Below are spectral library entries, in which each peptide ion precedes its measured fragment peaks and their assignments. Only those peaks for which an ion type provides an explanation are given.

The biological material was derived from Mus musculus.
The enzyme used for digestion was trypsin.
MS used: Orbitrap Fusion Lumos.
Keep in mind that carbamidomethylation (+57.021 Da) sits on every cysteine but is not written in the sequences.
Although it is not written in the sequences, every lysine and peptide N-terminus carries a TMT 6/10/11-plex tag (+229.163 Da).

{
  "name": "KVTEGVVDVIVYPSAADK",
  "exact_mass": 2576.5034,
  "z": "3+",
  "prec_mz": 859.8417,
  "mz": [136.075, 185.092, 230.170, 256.128, 376.275, 394.277, 409.234, 491.302, 562.338, 587.429, 633.377, 702.395, 720.408, 799.448, 817.461, 916.585, 962.510, 973.607, 980.523, 1044.681, 1072.676, 1079.589, 1171.745, 1286.771, 1357.843, 1385.839, 1498.922],
  "intensity": [2, 1, 11, 1, 21, 1, 4, 5, 8, 3, 4, 1, 6, 1, 31, 3, 2, 16, 8, 12, 17, 4, 6, 100, 5, 30, 8],
  "label": ["Y immonium", "PS internal", "whole tag", "PSA internal", "y1", "b3++", "y6++", "y2", "y3", "b1", "y4", "y5-H2O", "y5", "y6-H2O", "y6", "b4", "y7-H2O", "b5", "y7", "a6", "b6", "y8", "b7", "b8", "a9", "b9", "b10"]
}
Confidence: 99%

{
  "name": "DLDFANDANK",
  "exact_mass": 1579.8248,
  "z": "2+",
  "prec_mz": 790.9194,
  "mz": [230.170, 345.197, 376.276, 430.286, 458.281, 490.319, 561.356, 573.308, 692.383, 720.376, 861.464, 905.459, 1008.530, 1020.484, 1123.558, 1236.639],
  "intensity": [100, 43, 23, 13, 9, 9, 33, 64, 9, 19, 16, 9, 21, 33, 9, 11],
  "label": ["whole tag", "b1", "y1", "a2", "b2", "y2", "y3", "b3", "a4", "b4", "y6", "b6", "y7", "b7", "y8", "y9"]
}
Confidence: 99%

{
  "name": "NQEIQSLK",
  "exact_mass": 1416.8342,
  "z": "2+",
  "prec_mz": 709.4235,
  "mz": [230.170, 344.213, 376.275, 444.276, 472.271, 489.359, 573.319, 576.391, 601.314, 704.450, 714.397, 817.534],
  "intensity": [100, 11, 85, 5, 6, 57, 7, 8, 19, 5, 11, 6],
  "label": ["whole tag", "b1", "y1", "a2", "b2", "y2", "a3", "y3", "b3", "y4", "b4", "y5"]
}
Confidence: 99%

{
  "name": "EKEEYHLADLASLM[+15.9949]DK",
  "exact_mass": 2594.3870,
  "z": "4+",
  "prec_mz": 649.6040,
  "mz": [110.071, 136.075, 230.169, 287.673, 300.155, 319.672, 359.212, 376.275, 423.258, 463.259, 486.937, 491.302, 560.311, 562.974, 574.339, 687.423, 694.383, 751.421, 774.455, 778.407, 838.454, 843.960, 845.494, 974.555, 1137.618, 1246.682, 1274.677, 1458.800, 1573.826, 1826.968],
  "intensity": [9, 2, 10, 3, 3, 2, 2, 20, 2, 6, 6, 18, 2, 4, 18, 5, 8, 3, 6, 2, 4, 3, 3, 14, 35, 13, 48, 6, 100, 4],
  "label": ["H immonium", "Y immonium", "whole tag", "y3-CH4SO++", "LAD internal", "y3++", "b1", "y1", "b3++", "b7+++", "b8+++", "y2", "b5-H2O++", "b10+++", "y3-CH4SO", "y4-CH4SO", "b7++", "y4", "y5-CH4SO", "b9-H2O++", "y5", "b10++", "y6-CH4SO", "b4", "b5", "a6", "b6", "b8", "b9", "b12-H2O"]
}
Confidence: 99%

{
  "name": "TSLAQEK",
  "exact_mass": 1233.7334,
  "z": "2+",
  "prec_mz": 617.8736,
  "mz": [201.123, 230.170, 303.223, 331.218, 376.275, 390.255, 400.238, 418.250, 487.306, 503.339, 505.318, 513.325, 531.334, 602.371, 615.366, 633.376, 686.399, 702.435, 704.414, 730.429, 817.498, 831.477, 859.472, 904.530],
  "intensity": [2, 100, 16, 20, 35, 8, 5, 35, 4, 17, 19, 3, 30, 34, 4, 22, 2, 6, 33, 18, 12, 5, 24, 28],
  "label": ["SL internal", "whole tag", "a1", "b1", "y1", "a2", "b2-H2O", "b2", "y2-H2O", "a3", "y2", "b3-H2O", "b3", "b4", "y3-H2O", "y3", "y4-H2O", "a5", "y4", "b5", "y5", "a6", "b6", "y6"]
}
Confidence: 99%